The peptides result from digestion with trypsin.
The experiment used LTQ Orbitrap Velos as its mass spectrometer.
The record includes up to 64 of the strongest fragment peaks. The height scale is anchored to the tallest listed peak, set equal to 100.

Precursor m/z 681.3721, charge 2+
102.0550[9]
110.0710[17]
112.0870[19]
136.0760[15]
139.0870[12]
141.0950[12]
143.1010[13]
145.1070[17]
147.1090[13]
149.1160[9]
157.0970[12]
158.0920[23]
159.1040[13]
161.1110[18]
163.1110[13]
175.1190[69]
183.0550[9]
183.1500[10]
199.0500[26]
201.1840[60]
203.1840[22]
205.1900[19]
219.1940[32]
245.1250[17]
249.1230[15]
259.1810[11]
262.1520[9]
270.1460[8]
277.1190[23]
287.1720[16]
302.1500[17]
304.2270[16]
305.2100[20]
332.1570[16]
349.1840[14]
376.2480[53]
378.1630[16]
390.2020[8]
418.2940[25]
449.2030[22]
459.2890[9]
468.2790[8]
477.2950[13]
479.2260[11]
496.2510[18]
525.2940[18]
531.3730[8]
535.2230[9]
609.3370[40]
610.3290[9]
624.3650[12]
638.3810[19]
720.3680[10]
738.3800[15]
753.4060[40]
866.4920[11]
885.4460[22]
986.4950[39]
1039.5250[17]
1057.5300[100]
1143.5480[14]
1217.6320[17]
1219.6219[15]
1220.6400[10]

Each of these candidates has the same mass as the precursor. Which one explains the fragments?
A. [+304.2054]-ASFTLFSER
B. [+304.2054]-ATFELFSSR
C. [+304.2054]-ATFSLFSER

Chosen: B ([+304.2054]-ATFELFSSR). Compare the matched b and y ions: 3 for A, 13 for B and 7 for C.

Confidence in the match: 99%
Matched peaks: 102.0550 = imm. E, 112.0870 = imm. R-NH3, 158.0920 = y1-NH3+, 175.1190 = y1+, 245.1250 = y2-NH3+, 262.1520 = y2+, 305.2100 = tag ion, 332.1570 = y3-NH3+, 349.1840 = y3+, 376.2480 = b1+, 378.1630 = TFE internal, 390.2020 = FEL internal, 459.2890 = b2-H2O+, 477.2950 = b2+, 479.2260 = y4-NH3+, 496.2510 = y4+, 609.3370 = y5+, 624.3650 = b3+, 720.3680 = y6-H2O+, 738.3800 = y6+, 753.4060 = b4+, 866.4920 = b5+, 885.4460 = y7+, 986.4950 = y8+